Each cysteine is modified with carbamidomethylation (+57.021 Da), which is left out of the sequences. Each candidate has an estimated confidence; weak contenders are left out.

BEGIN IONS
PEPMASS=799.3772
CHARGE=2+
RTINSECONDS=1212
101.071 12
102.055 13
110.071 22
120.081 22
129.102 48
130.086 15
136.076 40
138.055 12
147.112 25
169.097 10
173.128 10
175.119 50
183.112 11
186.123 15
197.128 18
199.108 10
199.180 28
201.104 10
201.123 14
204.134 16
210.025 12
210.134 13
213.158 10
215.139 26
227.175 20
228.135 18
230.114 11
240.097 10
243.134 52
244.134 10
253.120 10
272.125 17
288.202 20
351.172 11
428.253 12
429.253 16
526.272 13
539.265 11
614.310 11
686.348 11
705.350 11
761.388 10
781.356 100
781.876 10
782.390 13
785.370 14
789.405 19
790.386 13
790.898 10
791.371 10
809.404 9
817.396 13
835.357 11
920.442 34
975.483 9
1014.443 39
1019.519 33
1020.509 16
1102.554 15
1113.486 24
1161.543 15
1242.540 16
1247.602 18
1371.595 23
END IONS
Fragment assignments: y1 (175.119), y4 (526.272), y6 (785.370), y8 (1014.443), y9 (1113.486), y10 (1242.540), y11 (1371.595), b2 (227.175), a2 (199.180), parent-H2O²⁺ (790.386), Q immonium (101.071), E immonium (102.055), Y immonium (136.076)
Putative peptide: LLEEVNDQMSTYR (prob. 99%)
Formula: C67H108N18O25S
Calculated mass: 1596.7454 Da
Error: -3.5 ppm
Share of listed intensity explained: 25%
Backbone bonds with an ion: 7 of 12
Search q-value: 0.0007
Protein match: FAD:protein FMN transferase (apbE, A5F5Y3)
Residues: 58-70
Organism: Vibrio cholerae

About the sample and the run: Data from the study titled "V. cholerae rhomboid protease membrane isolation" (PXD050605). organism=Vibrio cholerae O1 biovar El Tor str. N16961. Sample details: strain: N16961; material: membrane fraction; fraction: gel band 10. The digesting enzyme was trypsin. MS instrument: Orbitrap Fusion Lumos.